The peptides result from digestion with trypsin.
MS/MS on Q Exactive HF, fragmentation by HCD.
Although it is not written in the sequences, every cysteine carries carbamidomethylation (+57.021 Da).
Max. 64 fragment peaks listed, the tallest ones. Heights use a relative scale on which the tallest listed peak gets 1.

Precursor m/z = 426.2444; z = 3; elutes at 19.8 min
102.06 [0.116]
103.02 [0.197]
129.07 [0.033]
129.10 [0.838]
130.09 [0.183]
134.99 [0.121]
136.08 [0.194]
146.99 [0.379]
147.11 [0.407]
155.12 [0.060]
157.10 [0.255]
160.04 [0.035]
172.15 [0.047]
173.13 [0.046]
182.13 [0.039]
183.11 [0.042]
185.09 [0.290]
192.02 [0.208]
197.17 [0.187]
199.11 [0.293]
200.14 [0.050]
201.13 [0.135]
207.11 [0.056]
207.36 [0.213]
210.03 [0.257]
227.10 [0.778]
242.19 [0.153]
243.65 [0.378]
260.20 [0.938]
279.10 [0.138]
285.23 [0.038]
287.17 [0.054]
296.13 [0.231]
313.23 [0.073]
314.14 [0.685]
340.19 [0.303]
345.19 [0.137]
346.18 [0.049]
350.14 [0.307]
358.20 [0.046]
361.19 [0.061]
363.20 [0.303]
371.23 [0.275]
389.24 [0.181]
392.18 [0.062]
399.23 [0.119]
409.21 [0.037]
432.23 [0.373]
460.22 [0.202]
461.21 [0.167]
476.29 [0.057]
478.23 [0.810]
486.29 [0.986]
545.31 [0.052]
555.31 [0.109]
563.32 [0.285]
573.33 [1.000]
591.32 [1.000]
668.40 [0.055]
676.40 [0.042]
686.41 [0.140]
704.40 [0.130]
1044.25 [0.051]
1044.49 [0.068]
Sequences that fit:
  KAYDLLSPELK, 99%
PTMs: none | Calculated monoisotopic mass: 1275.7075 Da | Precursor mass error: +3.1 ppm | Backbone bonds with an ion: 9 of 10 | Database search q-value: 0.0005
Fragment annotation:
mz,ion
147.11,y1
260.20,y2
389.24,y3
486.29,y4
243.65,y4²⁺
573.33,y5
287.17,y5²⁺
686.41,y6
200.14,b2
363.20,b3
478.23,b4
591.32,b5
704.40,b6
129.10,y1-H2O
130.09,y1-NH3
242.19,y2-H2O
371.23,y3-H2O
555.31,y5-H2O
668.40,y6-H2O
182.13,b2-H2O
183.11,b2-NH3
345.19,b3-H2O
346.18,b3-NH3
460.22,b4-H2O
172.15,a2
563.32,a5
676.40,a6
157.10,int SP-CO
173.13,int LS-CO
185.09,int SP
199.11,int PE-CO
201.13,int LS
227.10,int PE
279.10,int YD
296.13,int SPE-H2O
314.14,int SPE
340.19,int PEL
350.14,int AYD
392.18,int YDL
102.06,immonium E
136.08,immonium Y